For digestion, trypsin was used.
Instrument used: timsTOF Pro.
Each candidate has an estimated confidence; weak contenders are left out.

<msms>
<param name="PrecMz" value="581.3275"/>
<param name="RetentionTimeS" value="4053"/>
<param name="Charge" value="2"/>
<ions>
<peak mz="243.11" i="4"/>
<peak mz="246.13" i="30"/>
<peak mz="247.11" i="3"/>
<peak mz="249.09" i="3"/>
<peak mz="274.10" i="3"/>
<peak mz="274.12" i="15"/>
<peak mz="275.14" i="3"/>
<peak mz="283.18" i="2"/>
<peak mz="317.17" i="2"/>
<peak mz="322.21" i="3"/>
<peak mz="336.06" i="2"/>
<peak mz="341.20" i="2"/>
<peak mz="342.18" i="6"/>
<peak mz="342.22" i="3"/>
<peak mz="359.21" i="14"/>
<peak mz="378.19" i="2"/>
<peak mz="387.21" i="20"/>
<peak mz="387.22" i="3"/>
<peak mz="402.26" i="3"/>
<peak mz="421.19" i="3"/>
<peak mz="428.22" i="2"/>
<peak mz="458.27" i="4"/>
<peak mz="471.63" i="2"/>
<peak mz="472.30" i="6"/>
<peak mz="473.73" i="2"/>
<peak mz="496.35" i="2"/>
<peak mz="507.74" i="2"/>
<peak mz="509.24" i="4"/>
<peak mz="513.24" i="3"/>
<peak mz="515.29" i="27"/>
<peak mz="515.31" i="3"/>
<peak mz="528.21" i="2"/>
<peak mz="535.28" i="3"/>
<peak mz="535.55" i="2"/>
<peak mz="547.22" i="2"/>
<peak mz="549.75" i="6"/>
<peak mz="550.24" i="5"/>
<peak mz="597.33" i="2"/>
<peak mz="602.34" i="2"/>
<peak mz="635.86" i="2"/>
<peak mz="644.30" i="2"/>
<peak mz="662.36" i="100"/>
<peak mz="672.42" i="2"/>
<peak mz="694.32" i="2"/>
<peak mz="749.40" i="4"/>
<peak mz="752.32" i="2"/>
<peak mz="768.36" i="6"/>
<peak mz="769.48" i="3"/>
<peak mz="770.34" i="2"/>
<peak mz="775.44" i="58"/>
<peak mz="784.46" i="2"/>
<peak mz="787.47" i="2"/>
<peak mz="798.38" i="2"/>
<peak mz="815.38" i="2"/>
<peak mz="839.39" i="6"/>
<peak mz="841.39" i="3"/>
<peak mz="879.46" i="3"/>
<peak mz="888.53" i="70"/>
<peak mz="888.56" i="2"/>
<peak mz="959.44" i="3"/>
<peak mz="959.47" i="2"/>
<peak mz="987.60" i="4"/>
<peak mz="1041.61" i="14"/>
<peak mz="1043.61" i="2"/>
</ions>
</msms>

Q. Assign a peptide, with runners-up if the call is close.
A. C[Propionamide]VLIFGVPSR (prob. 0.99)

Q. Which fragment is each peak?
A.
274.12 → b2+
342.18 → y3-NH3+
359.21 → y3+
387.21 → b3+
458.27 → y4+
515.29 → y5+
662.36 → y6+
775.44 → y7+
888.53 → y8+
987.60 → y9+

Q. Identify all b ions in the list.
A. b2 and b3.

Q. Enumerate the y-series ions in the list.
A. y3, y4, y5, y6, y7, y8 and y9.

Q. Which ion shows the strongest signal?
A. You are looking at y6+ at m/z 662.36, which corresponds to the last 6 residues (FGVPSR), charge 1+.

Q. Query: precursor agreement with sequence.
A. The m/z should be 581.3261 in theory, so the error is +2.4 ppm.